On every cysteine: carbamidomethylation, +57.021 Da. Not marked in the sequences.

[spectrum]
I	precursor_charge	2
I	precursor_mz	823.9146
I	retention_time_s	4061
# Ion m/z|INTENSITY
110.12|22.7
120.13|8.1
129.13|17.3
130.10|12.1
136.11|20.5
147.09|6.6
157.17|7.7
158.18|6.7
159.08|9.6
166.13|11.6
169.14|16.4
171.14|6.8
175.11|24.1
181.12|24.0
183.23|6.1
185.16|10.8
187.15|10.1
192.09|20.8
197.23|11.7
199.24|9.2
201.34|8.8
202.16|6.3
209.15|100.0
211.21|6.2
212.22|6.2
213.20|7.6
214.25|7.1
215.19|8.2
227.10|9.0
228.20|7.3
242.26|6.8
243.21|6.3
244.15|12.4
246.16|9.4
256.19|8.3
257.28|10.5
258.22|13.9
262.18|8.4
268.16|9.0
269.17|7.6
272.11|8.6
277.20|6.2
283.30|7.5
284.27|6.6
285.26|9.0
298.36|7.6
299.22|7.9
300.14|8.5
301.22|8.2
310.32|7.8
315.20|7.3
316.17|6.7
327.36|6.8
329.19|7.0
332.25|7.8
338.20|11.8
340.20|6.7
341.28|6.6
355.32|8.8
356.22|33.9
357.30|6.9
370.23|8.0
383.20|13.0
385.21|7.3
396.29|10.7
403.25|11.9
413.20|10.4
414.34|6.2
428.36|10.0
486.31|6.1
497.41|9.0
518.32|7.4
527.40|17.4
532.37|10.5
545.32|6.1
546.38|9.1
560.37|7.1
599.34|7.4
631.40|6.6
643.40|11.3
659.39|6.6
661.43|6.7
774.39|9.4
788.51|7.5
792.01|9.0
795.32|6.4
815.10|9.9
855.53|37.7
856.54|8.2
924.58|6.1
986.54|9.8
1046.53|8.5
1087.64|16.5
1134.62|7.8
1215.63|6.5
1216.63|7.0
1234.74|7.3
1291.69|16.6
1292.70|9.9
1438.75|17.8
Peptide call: AHFGFTMPVLYHAR
ID confidence: near certain
Molecular formula: C78H111N21O17S
Theoretical neutral mass: 1645.8188 Da
Matched intensity: 47%
Backbone bonds with an ion: 12 of 13
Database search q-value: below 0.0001
Observed mass: 1645.815 Da
Fragment assignments: 110.12 imm H, 120.13 imm F, 136.11 imm Y, 157.17 y1-H2O, 175.11 y1, 181.12 a2, 209.15 b2, 246.16 y2, 338.20 b3-H2O, 356.22 b3, 357.30 b3 isotope, 383.20 y3, 385.21 a4, 413.20 b4, 428.36 y7++, 532.37 a5, 546.38 y4, 560.37 b5, 643.40 b6-H2O, 659.39 y5, 661.43 b6, 774.39 b7-H2O, 788.51 y13++, 815.10 precursor-H2O++, 855.53 y7, 856.54 y7 isotope, 986.54 y8, 1087.64 y9, 1216.63 y10-H2O, 1234.74 y10, 1291.69 y11, 1292.70 y11 isotope, 1438.75 y12

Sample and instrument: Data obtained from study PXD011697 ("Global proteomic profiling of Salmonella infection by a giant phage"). In terms of species, the sample is from Salmonella phage SPN3US. Conditions of this sample: material: cells; medium: M9CA medium with glucose. Digestion was done with trypsin. The data come from Orbitrap Fusion Lumos. Fragment m/z values are accurate only to about 0.5.